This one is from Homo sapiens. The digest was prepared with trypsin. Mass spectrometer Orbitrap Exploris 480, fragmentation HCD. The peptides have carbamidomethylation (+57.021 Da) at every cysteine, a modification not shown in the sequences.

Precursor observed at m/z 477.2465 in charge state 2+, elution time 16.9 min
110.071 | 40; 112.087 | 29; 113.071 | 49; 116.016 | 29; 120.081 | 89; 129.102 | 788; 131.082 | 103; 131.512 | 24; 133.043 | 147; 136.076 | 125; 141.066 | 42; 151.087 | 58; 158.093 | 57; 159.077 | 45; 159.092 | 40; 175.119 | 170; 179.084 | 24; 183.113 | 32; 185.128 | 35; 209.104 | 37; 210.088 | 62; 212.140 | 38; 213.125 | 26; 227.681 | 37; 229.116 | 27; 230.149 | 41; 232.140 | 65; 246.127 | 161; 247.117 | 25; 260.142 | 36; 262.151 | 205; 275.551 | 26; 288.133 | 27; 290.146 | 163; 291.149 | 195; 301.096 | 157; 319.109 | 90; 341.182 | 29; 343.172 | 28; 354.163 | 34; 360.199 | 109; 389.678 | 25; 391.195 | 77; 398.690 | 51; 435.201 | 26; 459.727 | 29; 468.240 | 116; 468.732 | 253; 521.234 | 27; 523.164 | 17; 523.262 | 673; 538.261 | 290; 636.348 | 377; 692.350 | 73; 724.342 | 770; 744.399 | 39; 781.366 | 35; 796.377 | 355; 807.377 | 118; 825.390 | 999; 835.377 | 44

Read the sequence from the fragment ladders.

Precursor neutral mass is 952.478 Da (m/z 477.2465, charge state 2+).

The y ions, taken from the C-terminus, build up from water plus a proton (19.018):
y1 175.119: +156.101 = R
y2 262.151: +87.032 = S
y3 391.195: +129.044 = E
y4 538.261: +147.066 = F
y5 724.342: +186.081 = W
y6 825.390: +101.048 = T
Beyond the last y ion, up to the whole peptide (MH+): 128.10 = K

KTWFESR is the matched peptide, and its calculated mass is 952.477 Da.

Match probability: 0.99
Peak identities: y6 (825.390); y5 (724.342); y4 (538.261); parent-NH3++ (468.732); y2 (262.151); y1 (175.119); y6-H2O (807.377); parent-H2O++ (468.240); F immonium (120.081); y3 (391.195); y1-NH3 (158.093); b2 (230.149); W immonium (159.092); b2-H2O (212.140); y5-NH3++ (354.163); R-NH3 immonium (112.087); internal TW (288.133); y4-NH3 (521.234); b2-NH3 (213.125); internal TWF (435.201)